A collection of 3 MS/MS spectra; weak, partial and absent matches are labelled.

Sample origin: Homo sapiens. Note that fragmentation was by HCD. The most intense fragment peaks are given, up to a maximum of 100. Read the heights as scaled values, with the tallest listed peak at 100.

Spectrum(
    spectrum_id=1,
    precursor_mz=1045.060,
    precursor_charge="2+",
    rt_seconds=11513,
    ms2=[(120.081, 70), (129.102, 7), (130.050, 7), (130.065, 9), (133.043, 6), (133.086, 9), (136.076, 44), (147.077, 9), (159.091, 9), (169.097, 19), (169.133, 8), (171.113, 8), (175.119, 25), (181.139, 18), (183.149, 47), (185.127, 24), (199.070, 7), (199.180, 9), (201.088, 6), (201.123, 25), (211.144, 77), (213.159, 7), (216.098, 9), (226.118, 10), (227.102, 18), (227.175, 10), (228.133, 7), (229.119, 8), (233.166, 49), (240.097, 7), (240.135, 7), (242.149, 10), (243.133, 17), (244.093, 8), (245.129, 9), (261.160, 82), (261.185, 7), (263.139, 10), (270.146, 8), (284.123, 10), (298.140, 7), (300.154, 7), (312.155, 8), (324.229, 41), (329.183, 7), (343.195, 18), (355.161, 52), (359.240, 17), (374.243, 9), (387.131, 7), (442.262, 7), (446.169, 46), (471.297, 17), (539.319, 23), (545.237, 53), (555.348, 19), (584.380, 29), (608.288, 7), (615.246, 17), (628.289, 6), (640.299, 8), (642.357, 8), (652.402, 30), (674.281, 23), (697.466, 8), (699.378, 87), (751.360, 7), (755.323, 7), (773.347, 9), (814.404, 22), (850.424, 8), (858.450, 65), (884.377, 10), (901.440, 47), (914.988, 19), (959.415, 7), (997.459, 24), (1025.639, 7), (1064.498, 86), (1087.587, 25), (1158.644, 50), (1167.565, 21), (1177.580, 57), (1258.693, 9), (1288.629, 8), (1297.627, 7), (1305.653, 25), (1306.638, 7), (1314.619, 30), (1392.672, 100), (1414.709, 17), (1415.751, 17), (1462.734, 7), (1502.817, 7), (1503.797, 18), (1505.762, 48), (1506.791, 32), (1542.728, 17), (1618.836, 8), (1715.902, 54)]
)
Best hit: FLLPILSQIYSDGPGEALR (0.90)
Taxon: Homo sapiens
Ions assigned: 1392.67 -> y_13; 699.38 -> y_7; 1064.50 -> y_10; 261.16 -> b_2; 211.14 -> internal LP; 120.08 -> imm. F; 858.45 -> y_16++; 1177.58 -> y_11; 1715.90 -> y_16; 355.16 -> internal PGEA; 233.17 -> a_2; 1505.76 -> y_14; 901.44 -> y_9; 183.15 -> internal LP-CO; 136.08 -> imm. Y; 324.23 -> internal LLP; 652.40 -> internal PILSQI; 584.38 -> b_5; 1305.65 -> y_12; 175.12 -> y_1; 201.12 -> internal LS; 185.13 -> internal AL; 539.32 -> internal PILSQ; 814.40 -> y_8; 914.99 -> y_17++; 359.24 -> y_3; 471.30 -> b_4; 242.15 -> internal QI; 227.18 -> internal LL; 284.12 -> internal PGE; 216.10 -> internal SQ; 374.24 -> b_3; 199.18 -> internal LL-CO; 1618.84 -> y_15; 697.47 -> b_6; 1288.63 -> y_12-NH3; 642.36 -> y_6; 1025.64 -> b_9; 329.18 -> internal LSQ; 442.26 -> internal ILSQ; 201.09 -> internal EA

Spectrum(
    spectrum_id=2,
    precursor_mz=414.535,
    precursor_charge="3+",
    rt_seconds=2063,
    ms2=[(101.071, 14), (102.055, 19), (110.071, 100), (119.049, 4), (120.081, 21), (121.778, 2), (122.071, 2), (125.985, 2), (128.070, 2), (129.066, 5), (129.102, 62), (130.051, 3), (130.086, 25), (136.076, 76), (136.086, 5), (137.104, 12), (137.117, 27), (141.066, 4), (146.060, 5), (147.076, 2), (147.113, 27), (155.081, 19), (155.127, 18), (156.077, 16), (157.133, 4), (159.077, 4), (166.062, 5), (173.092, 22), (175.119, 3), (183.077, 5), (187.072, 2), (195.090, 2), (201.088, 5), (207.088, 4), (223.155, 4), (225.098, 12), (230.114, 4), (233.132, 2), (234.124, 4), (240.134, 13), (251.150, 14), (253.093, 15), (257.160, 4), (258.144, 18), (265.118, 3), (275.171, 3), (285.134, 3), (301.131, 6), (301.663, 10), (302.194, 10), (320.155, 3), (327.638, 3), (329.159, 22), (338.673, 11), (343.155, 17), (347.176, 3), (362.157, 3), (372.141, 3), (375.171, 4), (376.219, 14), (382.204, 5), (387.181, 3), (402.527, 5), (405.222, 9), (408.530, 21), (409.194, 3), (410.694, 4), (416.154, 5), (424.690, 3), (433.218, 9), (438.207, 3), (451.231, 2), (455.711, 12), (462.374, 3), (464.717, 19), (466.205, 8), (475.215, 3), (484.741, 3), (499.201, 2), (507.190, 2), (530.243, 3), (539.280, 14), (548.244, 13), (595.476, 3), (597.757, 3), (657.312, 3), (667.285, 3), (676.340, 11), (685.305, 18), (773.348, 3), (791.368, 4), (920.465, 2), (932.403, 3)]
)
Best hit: EALHN(deam)HYTQK (0.99)
Ions assigned: 110.07 -> imm. H; 136.08 -> imm. Y; 129.10 -> y_1-H2O; 147.11 -> y_1; 130.09 -> y_1-NH3; 173.09 -> a_2; 408.53 -> precursor-H2O+++; 102.06 -> a_1; 464.72 -> y_7++; 258.14 -> y_2-NH3; 685.31 -> b_6-H2O; 343.16 -> b_6-H2O++; 253.09 -> internal HN(deam); 251.15 -> internal LH; 539.28 -> y_4; 376.22 -> y_3; 101.07 -> imm. Q; 548.24 -> b_9++; 455.71 -> y_7-H2O++; 225.10 -> internal HN(deam)-CO; 338.67 -> y_5++; 676.34 -> y_5; 433.22 -> b_4-H2O; 301.13 -> internal HY; 201.09 -> b_2; 183.08 -> b_2-H2O; 416.15 -> internal N(deam)HY; 230.11 -> internal TQ; 257.16 -> y_2-H2O; 223.16 -> internal LH-CO; 791.37 -> y_6; 275.17 -> y_2; 773.35 -> y_6-H2O; 424.69 -> b_7-H2O++; 387.18 -> y_6-H2O++; 475.22 -> b_8-H2O++; 265.12 -> internal YT; 451.23 -> b_4

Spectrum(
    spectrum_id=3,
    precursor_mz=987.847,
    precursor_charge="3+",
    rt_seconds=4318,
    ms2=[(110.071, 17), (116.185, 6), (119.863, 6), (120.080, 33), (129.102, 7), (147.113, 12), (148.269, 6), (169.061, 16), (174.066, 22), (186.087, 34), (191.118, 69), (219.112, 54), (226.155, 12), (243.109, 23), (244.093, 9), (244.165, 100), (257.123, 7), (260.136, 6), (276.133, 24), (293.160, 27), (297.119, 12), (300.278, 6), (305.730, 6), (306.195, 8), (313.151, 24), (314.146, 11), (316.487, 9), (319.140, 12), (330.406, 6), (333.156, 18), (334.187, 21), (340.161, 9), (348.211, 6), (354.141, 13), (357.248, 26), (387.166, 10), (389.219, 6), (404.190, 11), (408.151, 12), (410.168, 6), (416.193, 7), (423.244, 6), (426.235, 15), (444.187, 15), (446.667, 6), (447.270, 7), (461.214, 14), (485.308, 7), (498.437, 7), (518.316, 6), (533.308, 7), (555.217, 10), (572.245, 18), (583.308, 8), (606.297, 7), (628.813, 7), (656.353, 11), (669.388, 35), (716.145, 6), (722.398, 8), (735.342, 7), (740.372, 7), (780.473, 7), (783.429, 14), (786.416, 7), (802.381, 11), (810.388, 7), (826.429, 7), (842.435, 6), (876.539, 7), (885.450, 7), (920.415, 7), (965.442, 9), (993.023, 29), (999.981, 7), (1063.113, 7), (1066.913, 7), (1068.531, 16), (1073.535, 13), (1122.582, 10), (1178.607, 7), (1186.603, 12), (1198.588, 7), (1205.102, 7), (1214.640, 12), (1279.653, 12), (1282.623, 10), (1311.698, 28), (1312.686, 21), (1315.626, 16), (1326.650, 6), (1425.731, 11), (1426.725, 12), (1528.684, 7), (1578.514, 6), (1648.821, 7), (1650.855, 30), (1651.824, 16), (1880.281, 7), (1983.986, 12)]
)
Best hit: AFGQGQQFLPVHPQNPGFVQNPSGALPK as its M+1 isotope (0.70); alternatively AFGQGQQFLPVHPQN(deam)PGFVQNPSGALPK (0.10)
Taxon: Homo sapiens
Ions assigned under the best match: 244.17 -> y_2; 191.12 -> a_2; 219.11 -> b_2; 669.39 -> y_7; 186.09 -> internal GQ; 120.08 -> imm. F; 1650.86 -> y_16; 1311.70 -> y_13; 357.25 -> y_3; 313.15 -> internal PSGA; 276.13 -> b_3; 243.11 -> internal QN; 334.19 -> internal PVH; 333.16 -> internal FGQ; 572.25 -> b_6-NH3; 110.07 -> imm. H; 444.19 -> b_5-NH3; 426.24 -> internal PSGAL; 783.43 -> y_8; 461.21 -> b_5; 226.16 -> y_2-H2O; 1214.64 -> y_12; 1186.60 -> y_22++; 147.11 -> y_1; 1426.73 -> y_14 M+1; 1425.73 -> y_14; 404.19 -> b_4; 656.35 -> y_13++; 314.15 -> internal QGQ; 387.17 -> b_4-NH3; 1122.58 -> y_21++; 340.16 -> internal PQN; 416.19 -> internal NPGF; 485.31 -> y_5; 257.12 -> internal QQ; 447.27 -> internal LPVH; 129.10 -> y_1-H2O; 885.45 -> y_17-H2O++; 389.22 -> internal QFL